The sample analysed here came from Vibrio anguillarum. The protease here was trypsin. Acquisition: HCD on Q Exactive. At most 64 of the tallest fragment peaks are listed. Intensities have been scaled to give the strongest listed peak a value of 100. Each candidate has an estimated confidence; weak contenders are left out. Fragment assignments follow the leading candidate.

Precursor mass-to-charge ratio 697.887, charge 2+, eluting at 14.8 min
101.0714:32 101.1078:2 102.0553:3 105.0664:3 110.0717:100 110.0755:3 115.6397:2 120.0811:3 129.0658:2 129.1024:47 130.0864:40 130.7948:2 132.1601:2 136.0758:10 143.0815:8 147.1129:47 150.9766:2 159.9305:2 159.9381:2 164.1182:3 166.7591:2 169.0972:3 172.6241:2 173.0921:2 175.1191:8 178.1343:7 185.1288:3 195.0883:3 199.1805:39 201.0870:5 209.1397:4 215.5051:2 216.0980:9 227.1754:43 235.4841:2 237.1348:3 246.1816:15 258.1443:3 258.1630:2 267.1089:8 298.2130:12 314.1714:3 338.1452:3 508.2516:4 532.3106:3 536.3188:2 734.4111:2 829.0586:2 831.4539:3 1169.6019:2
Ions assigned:
  147.11 y1 +K
  246.18 y2 +V
  532.31 y5 +ASQ
  831.45 y8 +GLE
  227.18 b2 +LL
  298.21 b3 +A
  129.10 y1-18
  130.09 y1-17
  199.18 a2
  173.09 internal-AE-28
  185.13 internal-LA
  195.09 internal-HG
  201.09 internal-AE
  216.10 internal-SQ
  267.11 internal-EH
  314.17 internal-LAE
  338.15 internal-AEH
  101.07 imm Q
  101.11 imm K
  102.06 imm E
  110.07 imm H
Ranked matches:
  LLAEHGLEASQVK (0.99)
PTMs: none
Chemical formula: C61H103N17O20
Monoisotopic mass: 1393.7565 Da
Bond coverage: 6 of 12
Species: Vibrio anguillarum
Measured neutral mass: 1393.759 Da
Order not fixed by the main ion series: E4-H5, G6-E8, A9-Q11